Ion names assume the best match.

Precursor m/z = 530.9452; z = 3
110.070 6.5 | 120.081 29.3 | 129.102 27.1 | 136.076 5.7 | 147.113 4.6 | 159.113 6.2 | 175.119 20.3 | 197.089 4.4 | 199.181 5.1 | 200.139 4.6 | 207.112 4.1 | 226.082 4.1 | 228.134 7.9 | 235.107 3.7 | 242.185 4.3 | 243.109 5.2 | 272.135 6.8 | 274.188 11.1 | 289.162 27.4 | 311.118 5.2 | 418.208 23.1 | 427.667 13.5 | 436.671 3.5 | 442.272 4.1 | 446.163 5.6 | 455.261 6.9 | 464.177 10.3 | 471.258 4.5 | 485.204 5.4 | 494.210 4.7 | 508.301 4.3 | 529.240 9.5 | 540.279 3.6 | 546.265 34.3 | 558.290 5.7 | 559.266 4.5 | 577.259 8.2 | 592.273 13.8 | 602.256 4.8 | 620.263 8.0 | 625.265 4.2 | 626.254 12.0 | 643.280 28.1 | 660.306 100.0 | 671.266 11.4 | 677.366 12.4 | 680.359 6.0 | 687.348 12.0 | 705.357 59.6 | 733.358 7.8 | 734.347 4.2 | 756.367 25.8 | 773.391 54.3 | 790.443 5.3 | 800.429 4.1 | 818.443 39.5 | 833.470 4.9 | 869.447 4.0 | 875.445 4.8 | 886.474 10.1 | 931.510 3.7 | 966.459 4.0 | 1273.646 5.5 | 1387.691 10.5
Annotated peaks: y1 (175.119), y2 (289.162), y3 (418.208), y4 (546.265), y5 (660.306), y6 (773.391), y7 (886.474), b2 (242.185), b5 (471.258), b6 (558.290), b7 (705.357), b8 (818.443), y2-NH3 (272.135), y4-NH3 (529.240), y5-NH3 (643.280), y6-NH3 (756.367), y7-NH3 (869.447), b6-H2O (540.279), b7-H2O (687.348), b8-H2O (800.429), a7 (677.366), a8 (790.443), LN-CO internal (200.139), SF-CO internal (207.112), LN internal (228.134), SF internal (235.107), NQ internal (243.109), immonium F (120.081)
Assignment: IKGGDSFLLNQENR
Reliability: very high, 98%
Formula: C68H111N21O23; Calculated mass: 1589.8162 Da; Mass error: -1.5 ppm; Share of listed intensity explained: 68%; Bond coverage: 10 of 13; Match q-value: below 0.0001; Observed mass: 1589.814 Da; Order not fixed by the main ion series: I1-K2, G3-D5

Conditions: The biological material was derived from Sordaria macrospora. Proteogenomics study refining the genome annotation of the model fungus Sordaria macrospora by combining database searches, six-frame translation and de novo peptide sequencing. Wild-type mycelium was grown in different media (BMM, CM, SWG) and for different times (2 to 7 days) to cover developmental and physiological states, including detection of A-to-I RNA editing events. Sample details: strain: R19027 (wild type); genotype: wild type; genome: PRJNA391581; material: mycelium; time: 7 days; medium: BMM liquid medium; method: trypsin digestion, pH 8. Proteolytic enzyme: trypsin.